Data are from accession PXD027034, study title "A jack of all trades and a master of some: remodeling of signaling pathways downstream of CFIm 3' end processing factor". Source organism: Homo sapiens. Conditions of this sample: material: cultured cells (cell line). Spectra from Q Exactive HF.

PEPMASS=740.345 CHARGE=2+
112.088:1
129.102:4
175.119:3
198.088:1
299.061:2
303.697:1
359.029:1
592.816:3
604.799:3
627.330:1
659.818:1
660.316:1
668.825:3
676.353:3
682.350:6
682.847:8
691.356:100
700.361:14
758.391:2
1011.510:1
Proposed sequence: no confident match
Neutral mass: 1478.675 Da